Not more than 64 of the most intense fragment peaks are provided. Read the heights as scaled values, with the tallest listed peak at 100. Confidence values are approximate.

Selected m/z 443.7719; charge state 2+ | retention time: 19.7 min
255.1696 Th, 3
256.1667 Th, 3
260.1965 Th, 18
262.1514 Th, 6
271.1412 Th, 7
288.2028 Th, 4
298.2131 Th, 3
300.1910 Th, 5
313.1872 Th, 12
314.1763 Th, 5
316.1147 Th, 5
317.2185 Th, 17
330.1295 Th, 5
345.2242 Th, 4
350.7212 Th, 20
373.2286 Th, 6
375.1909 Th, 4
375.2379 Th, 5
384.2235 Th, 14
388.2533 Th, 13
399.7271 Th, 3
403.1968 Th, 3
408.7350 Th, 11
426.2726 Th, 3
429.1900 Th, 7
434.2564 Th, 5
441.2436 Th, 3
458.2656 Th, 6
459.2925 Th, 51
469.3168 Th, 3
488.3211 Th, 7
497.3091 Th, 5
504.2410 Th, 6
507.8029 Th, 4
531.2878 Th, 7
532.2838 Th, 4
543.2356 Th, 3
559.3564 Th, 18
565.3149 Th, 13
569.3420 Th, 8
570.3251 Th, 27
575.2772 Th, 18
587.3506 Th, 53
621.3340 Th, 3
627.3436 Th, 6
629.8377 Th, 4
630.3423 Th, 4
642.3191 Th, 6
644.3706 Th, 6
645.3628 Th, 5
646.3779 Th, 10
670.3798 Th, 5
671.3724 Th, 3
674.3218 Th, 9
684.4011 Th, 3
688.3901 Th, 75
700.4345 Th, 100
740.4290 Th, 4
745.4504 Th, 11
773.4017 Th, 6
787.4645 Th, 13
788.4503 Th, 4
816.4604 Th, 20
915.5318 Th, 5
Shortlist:
  SVIQAALGK [confident]
Theoretical neutral mass: 885.5284 Da; Error: +1.0 ppm; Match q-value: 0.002; Order not shown by the fragments: S1-V2, L7-G8
Fragment annotation: {"y3": 317.22, "y4": 388.25, "y5": 459.29, "y6": 587.35, "y7": 700.43, "y7^2": 350.72, "b3": 300.19, "b6": 570.33, "b8": 740.43, "int AAL": 256.17, "int QAA": 271.14, "int IQA": 313.19, "int IQAA": 384.22}
Probably mixed in: AEDVVKLAEEAR (3+), giving b3 316.11, y4 504.24, y5 575.28, y7 816.46

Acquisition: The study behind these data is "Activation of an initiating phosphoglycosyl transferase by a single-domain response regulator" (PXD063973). In terms of species, the sample is from Myxococcus xanthus DK 1622. Conditions of this sample: strain: DK1622 background; material: cells. Digested with trypsin. These are HCD spectra acquired on Orbitrap Exploris 480.